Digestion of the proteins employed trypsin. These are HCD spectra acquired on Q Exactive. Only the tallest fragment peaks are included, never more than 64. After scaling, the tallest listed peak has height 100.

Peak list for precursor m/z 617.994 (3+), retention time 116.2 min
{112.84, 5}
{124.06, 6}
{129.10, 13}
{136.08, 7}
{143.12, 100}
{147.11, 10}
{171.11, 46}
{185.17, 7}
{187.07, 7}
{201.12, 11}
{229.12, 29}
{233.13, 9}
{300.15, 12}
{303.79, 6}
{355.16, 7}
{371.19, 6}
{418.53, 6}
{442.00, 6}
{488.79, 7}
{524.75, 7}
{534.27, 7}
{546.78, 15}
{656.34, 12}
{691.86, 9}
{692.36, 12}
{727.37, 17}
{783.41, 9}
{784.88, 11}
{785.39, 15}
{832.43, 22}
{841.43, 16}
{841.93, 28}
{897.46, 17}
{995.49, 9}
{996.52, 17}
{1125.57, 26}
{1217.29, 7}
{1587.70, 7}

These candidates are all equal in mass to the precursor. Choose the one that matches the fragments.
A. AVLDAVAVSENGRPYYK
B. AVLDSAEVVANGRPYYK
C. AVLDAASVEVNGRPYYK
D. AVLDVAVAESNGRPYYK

C fits best.

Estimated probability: 0.99
Fragment ions:
y1-H2O: 129.10
immonium Y: 136.08
a2: 143.12
y1: 147.11
b2: 171.11
internal DA: 187.07
internal LD-CO: 201.12
internal LD: 229.12
internal LDA: 300.15
internal LDAA: 371.19
y11++: 656.34
y12++: 691.86
y12++ 13C: 692.36
y13++: 727.37
y6: 783.41
y14++: 784.88
y15-H2O++: 832.43
y15++: 841.43
y15++ 13C: 841.93
y7: 897.46
y8: 996.52
y9: 1125.57